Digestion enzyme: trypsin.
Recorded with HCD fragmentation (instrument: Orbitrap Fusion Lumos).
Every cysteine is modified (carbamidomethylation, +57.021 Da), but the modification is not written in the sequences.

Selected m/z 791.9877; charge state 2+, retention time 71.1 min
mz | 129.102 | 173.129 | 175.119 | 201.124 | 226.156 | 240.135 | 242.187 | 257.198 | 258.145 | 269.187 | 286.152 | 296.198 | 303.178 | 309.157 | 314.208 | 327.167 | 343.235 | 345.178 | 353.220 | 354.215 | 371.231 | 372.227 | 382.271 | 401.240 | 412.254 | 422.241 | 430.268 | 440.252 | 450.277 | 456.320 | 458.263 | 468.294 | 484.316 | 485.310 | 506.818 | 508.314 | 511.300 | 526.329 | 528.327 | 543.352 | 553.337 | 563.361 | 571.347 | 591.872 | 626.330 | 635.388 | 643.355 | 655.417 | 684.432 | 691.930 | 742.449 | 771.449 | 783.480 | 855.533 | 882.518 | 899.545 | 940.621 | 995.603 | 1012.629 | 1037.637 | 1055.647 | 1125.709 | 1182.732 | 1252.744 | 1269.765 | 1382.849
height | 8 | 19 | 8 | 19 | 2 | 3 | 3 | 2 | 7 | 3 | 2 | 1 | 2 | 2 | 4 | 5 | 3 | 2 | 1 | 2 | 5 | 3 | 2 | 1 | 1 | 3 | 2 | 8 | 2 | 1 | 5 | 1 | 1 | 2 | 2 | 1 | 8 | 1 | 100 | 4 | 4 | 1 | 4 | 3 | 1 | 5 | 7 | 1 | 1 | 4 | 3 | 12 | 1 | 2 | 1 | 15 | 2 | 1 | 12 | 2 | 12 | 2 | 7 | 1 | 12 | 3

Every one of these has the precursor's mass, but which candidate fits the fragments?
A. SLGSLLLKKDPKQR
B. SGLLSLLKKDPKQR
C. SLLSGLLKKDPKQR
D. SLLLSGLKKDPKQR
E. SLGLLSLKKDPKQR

Result: C, SLLSGLLKKDPKQR. Number of matched b and y ions: 21 for A, 18 for B, 25 for C, 19 for D and 19 for E.

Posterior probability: 0.99
Peak identities: y(1) (175.119), y(2) (303.178), y(4) (528.327), y(5) (643.355), y(6) (771.449), y(7) (899.545), y(7)++ (450.277), y(8) (1012.629), y(8)++ (506.818), y(9) (1125.709), y(9)++ (563.361), y(10) (1182.732), y(10)++ (591.872), y(11) (1269.765), y(11)++ (635.388), y(12) (1382.849), y(12)++ (691.930), b(2) (201.124), b(3) (314.208), b(4) (401.240), b(5) (458.263), b(6) (571.347), b(7) (684.432), b(9) (940.621), b(10) (1055.647), y(2)-NH3 (286.152), y(4)-NH3 (511.300), y(5)-NH3 (626.330), y(7)-NH3 (882.518), y(8)-NH3 (995.603), y(11)-NH3 (1252.744), b(3)-H2O (296.198), b(5)-H2O (440.252), b(6)-H2O (553.337), b(10)-H2O (1037.637), a(2) (173.129), a(5) (430.268), a(6) (543.352), prec-NH3++ (783.480), int(PK) (226.156), int(LSG-H2O) (240.135), int(LK) (242.187), int(KK) (257.198), int(LSG) (258.145), int(PKQ) (354.215), int(LLSG) (371.231), int(KKD) (372.227), int(LKKD) (485.310)